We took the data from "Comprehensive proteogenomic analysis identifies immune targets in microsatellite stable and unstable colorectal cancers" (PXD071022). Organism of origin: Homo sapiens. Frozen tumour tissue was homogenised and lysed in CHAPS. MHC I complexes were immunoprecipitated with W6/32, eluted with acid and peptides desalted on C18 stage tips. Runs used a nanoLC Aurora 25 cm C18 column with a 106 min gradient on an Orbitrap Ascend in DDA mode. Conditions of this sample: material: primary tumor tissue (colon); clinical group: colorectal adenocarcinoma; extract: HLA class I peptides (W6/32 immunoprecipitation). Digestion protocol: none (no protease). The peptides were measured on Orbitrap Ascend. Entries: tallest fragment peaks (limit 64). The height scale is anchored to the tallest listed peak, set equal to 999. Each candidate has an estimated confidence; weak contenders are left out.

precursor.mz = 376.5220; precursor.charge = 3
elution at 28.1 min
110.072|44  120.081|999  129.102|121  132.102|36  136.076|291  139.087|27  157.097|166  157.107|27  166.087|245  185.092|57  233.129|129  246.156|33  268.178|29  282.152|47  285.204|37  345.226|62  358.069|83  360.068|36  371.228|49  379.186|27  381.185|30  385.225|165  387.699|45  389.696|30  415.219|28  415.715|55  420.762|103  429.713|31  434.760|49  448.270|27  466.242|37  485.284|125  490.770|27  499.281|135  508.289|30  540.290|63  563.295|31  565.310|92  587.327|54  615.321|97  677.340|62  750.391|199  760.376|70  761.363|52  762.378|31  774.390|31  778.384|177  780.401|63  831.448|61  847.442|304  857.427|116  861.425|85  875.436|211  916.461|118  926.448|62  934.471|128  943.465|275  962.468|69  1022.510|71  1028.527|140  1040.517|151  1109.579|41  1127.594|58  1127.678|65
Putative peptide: SPYKRDNTF, firm
Modifications: none | Mass error: +3.1 ppm | Matched intensity: 44% | Bond coverage: 5 of 8 | Protein: Periphilin-1 (PPHLN1, Q8NEY8) | Residues: 121-129 | Organism: Homo sapiens | Precursor neutral mass: 1126.544 Da | Order taken from the database: K4-N7
Ion assignments: y(1) = 166.09, y(6) = 780.40, y(7) = 943.47, y(8) = 1040.52, b(2) = 185.09, b(7) = 861.43, b(8) = 962.47, y(8)-H2O = 1022.51, b(5)-NH3 = 615.32, a(2) = 157.10, a(8) = 934.47, internal KR = 285.20, internal YKR = 448.27, internal YKRD = 563.30, internal PYKRDN = 774.39, imm. F = 120.08, imm. Y = 136.08